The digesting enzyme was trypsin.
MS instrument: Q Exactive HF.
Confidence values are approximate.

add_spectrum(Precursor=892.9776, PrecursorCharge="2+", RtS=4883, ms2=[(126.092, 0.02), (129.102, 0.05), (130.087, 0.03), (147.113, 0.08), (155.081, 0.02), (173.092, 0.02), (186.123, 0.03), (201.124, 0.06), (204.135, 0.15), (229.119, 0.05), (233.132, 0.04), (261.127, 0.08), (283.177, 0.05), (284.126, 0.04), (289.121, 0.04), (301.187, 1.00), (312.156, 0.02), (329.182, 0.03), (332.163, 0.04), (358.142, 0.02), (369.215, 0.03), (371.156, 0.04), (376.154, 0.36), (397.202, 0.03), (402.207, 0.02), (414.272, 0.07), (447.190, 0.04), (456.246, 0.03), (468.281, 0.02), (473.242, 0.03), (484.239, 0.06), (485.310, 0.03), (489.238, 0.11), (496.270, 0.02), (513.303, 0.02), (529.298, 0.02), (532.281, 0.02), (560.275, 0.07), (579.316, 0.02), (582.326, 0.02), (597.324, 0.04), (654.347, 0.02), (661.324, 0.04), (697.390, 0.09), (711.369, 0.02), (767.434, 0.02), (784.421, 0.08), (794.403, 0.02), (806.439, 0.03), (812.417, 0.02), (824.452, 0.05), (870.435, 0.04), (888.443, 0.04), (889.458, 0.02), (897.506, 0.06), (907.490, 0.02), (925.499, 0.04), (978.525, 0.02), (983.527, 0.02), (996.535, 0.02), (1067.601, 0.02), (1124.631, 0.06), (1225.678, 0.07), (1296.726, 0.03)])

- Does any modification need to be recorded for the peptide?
  Yes, report oxidation on M3 and acetylation on K8.

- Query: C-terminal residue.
  Lysine [K].

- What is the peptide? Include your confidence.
  DIM[+15.9949]LATGK[+42.0106]LSPDAIPGK (0.99)

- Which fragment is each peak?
  147.113 is y1, 204.135 is y2, 301.187 is y3, 414.272 is y4, 485.310 is y5, 697.390 is y7, 784.421 is y8, 897.506 is y9, 1124.631 is y11, 1225.678 is y12, 1296.726 is y13, 229.119 is b2, 376.154 is b3, 489.238 is b4, 560.275 is b5, 661.324 is b6, 888.443 is b8, 129.102 is y1-H2O, 130.087 is y1-NH3, 186.123 is y2-H2O, 283.177 is y3-H2O, 468.281 is y5-NH3, 582.326 is y6-H2O, 312.156 is b3-CH4SO, 358.142 is b3-H2O, 597.324 is b6-CH4SO, 654.347 is b7-CH4SO, 824.452 is b8-CH4SO, 870.435 is b8-H2O, 983.527 is b9-H2O, 201.124 is a2, 532.281 is a5, 155.081 is int. PG, 173.092 is int. AT, 233.132 is int. IM[+15.9949]-CO, 261.127 is int. IM[+15.9949], 284.126 is int. PDA, 329.182 is int. TGK[+42.0106], 332.163 is int. M[+15.9949]LA, 371.156 is int. SPDA, 126.092 is immonium K(ac)-NH3

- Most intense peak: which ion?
  m/z 301.187 corresponds to y3, i.e. the last 3 residues (PGK), charge 1+.

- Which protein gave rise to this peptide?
  Fatty acid synthase (Fasn, P19096), residues 1568 to 1584.

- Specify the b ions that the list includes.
  b2, b3, b4, b5, b6 and b8.